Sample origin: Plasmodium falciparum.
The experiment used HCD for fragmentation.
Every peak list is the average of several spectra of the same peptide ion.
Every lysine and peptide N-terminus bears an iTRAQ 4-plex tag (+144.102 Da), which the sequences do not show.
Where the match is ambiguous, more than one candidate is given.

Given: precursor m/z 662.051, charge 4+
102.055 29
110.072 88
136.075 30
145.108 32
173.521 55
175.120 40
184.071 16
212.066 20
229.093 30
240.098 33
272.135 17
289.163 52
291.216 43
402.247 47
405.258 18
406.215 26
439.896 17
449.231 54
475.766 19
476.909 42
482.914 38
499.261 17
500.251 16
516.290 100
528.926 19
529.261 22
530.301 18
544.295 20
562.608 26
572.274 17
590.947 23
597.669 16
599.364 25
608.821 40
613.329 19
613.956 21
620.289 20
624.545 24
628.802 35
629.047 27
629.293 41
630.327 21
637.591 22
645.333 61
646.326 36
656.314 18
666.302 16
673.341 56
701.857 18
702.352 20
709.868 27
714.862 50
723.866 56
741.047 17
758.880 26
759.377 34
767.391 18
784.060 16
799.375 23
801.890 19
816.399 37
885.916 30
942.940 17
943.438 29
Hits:
- IGHENVRHEETSS(ph)EGNENLNR [70%]
- IGHENVRHEETS(ph)SEGNENLNR [20%]
- IGHENVRHEET(ph)SSEGNENLNR [10%]
Marked peaks, taking the likeliest candidate: {"y(1)": 175.120, "y(2)": 289.163, "y(3)": 402.247, "y(4)": 516.290, "y(5)": 645.333, "y(6)": 759.377, "y(7)": 816.399, "b(7)^2+": 475.766, "b(8)^2+": 544.295, "b(9)^2+": 608.821, "b(9)^3+": 406.215, "b(10)^2+": 673.341, "b(10)^3+": 449.231, "b(11)^2+": 723.866, "b(11)^3+": 482.914, "y(2)-NH3": 272.135, "y(4)-NH3": 499.261, "y(7)-NH3": 799.375, "y(12)-H3PO4^2+": 666.302, "b(11)-H2O^2+": 714.862, "b(13)-H3PO4^2+": 801.890, "immonium E": 102.055, "immonium H": 110.072, "whole tag": 145.108, "y(5) isotope": 646.326}